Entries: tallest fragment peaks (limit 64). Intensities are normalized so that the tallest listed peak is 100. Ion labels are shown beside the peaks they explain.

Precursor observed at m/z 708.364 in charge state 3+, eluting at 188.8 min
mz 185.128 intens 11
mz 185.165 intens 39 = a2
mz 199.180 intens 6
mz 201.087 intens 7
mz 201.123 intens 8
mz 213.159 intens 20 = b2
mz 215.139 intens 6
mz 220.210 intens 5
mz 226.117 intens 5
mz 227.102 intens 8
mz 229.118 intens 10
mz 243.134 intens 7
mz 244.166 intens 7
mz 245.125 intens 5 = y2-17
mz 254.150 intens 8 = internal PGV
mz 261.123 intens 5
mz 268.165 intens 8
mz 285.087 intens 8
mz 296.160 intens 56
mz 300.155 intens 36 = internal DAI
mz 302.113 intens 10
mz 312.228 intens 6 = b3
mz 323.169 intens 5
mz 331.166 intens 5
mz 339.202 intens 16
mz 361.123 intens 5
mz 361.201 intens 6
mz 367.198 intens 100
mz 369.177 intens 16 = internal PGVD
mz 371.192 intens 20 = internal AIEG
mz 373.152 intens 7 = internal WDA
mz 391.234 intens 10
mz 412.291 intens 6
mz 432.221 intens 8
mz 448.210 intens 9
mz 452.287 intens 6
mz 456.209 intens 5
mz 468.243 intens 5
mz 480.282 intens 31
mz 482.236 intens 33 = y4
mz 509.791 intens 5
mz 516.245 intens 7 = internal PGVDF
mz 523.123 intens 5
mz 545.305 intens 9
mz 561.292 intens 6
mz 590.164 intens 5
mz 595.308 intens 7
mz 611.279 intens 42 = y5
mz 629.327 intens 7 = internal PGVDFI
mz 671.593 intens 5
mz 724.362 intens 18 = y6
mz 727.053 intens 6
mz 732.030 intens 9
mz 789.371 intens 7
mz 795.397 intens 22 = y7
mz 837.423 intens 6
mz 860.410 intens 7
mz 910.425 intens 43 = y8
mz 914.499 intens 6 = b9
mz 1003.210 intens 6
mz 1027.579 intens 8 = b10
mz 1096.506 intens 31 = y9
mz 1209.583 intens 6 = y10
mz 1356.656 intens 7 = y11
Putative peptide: LVVSPGVDFIWDAIEGYSR, probability 99%
Mods: none | Elemental formula: C99H147N23O29 | Bonds covered: 10 of 18 | Observed mass: 2122.070 Da | Residues the ladder does not order: L1-V2, S4-D8, G16-R19

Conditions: The sample was sourced from Chlorobaculum tepidum TLS. Sample details: material: whole cell lysate; time: 20 hours post incubation. Digested with trypsin. Tandem mass spectra were obtained by HCD.